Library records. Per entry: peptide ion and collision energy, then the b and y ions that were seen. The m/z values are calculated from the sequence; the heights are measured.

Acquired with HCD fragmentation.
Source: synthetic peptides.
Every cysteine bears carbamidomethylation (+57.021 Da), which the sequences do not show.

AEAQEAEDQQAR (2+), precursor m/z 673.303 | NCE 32
175.12=0.13 y1+ / 201.09=0.81 b2+ / 246.16=0.13 y2+ / 272.12=0.21 b3+ / 374.21=0.12 y3+
400.18=0.14 b4+ / 409.19=0.01 y7++ / 502.27=0.31 y4+ / 529.23=0.21 b5+ / 537.74=0.05 y9++
573.26=0.03 y10++ / 600.26=0.06 b6+ / 617.30=0.39 y5+ / 729.30=0.04 b7+ / 746.34=0.58 y6+
817.38=1.00 y7+ / 946.42=0.97 y8+ / 1074.48=0.21 y9+ / 1145.52=0.26 y10+

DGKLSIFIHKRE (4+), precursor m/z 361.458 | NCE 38
148.06=0.06 y1+ / 173.06=0.02 b2+ / 285.16=0.88 y4++ / 301.15=0.05 b3+ / 304.16=0.18 y2+
341.70=0.24 y5++ / 414.23=0.09 b4+ / 415.24=0.35 y6++ / 432.26=0.58 y3+ / 471.78=0.03 y7++
501.27=0.09 b5+ / 515.30=0.03 y8++ / 569.32=1.00 y4+ / 571.84=0.01 y9++ / 682.40=0.28 y5+
829.47=0.21 y6+ / 942.55=0.02 y7+

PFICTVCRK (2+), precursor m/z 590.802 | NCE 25
147.11=0.08 y1+ / 245.13=1.00 b2+ / 303.21=0.05 y2+ / 358.21=0.33 b3+ / 412.20=0.05 y6++
463.24=0.13 y3+ / 468.74=0.51 y7++ / 517.75=0.15 b8++ / 518.24=0.16 b4+ / 542.28=0.50 y8++
562.31=0.16 y4+ / 619.29=0.04 b5+ / 663.36=0.32 y5+ / 823.39=0.92 y6+ / 936.48=0.86 y7+
1034.49=0.03 b8+ / 1083.54=0.21 y8+